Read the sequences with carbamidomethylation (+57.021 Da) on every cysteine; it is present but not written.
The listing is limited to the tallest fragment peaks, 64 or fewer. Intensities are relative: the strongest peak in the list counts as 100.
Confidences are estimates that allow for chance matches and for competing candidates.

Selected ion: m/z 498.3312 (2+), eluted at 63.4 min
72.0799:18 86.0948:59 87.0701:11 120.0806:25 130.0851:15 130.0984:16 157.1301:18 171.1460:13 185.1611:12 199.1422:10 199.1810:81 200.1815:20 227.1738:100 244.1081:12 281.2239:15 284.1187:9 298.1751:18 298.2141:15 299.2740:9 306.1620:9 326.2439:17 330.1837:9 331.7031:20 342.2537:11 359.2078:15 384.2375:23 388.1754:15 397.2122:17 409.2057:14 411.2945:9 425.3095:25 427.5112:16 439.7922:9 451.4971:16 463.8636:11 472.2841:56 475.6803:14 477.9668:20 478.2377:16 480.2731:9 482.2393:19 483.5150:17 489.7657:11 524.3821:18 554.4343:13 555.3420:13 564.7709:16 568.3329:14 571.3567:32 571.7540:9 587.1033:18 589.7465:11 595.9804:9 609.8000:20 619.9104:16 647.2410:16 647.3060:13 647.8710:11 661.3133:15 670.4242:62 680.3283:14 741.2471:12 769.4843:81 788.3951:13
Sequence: LIVVVLSPR
Match confidence: high, 90%
Could also be: none in contention
Calculated mass: 994.6539 Da
Cleavages seen: 5 of 8
Protein: Early nodulin-like protein 1 (L484_013200, W9REK8)
Neutral mass: 994.648 Da
Peak identities:
m/z 359.21: y3
m/z 472.28: y4
m/z 571.36: y5
m/z 670.42: y6
m/z 769.48: y7
m/z 227.17: b2
m/z 326.24: b3
m/z 425.31: b4
m/z 524.38: b5
m/z 199.18: a2
m/z 199.14: int. VV
m/z 298.18: int. LSP
m/z 298.21: int. VVV
m/z 411.29: int. IVVV
m/z 72.08: imm. V
m/z 86.09: imm. L/I

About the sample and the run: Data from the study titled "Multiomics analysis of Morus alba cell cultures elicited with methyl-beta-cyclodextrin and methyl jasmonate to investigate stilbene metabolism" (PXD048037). The sample material stems from Morus alba. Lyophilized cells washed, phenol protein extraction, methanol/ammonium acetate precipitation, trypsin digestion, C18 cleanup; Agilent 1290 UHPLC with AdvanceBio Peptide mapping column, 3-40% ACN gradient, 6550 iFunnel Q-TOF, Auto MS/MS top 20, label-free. Sample details: material: suspension culture cells; extract: total protein, phenol extraction, tryptic digest. The proteins underwent trypsin digestion. Fragmentation by CID; spectra measured on 6550 iFunnel Q-TOF LC/MS.